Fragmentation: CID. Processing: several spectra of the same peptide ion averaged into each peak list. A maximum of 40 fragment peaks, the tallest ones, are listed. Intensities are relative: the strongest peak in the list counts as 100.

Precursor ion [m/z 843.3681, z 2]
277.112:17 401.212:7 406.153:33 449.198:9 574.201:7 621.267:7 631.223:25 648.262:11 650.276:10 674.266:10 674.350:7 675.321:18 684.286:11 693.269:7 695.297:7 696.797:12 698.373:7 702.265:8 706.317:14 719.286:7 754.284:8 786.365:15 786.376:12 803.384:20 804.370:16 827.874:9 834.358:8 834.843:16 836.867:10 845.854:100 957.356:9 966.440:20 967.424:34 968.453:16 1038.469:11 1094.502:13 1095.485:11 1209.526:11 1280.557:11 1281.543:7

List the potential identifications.
FEEANGAYEDLDQGK
Probability: 0.99
Could also be: -

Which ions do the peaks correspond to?
675.321 -> y6 | 804.370 -> y7 +E | 967.424 -> y8 +Y | 1038.469 -> y9 +A | 1095.485 -> y10 +G | 1209.526 -> y11 +N | 1280.557 -> y12 +A | 277.112 -> b2 +FE | 406.153 -> b3 +E | 648.262 -> b6 +ANG | 719.286 -> b7 +A | 786.365 -> y7-H2O | 696.797 -> y13-NH3++ | 574.201 -> b5-NH3 | 631.223 -> b6-NH3 | 702.265 -> b7-NH3 | 834.358 -> parent-H2O++ | 834.843 -> parent-NH3++ | 1281.543 -> y12 13C

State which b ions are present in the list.
b2, b3, b6 and b7.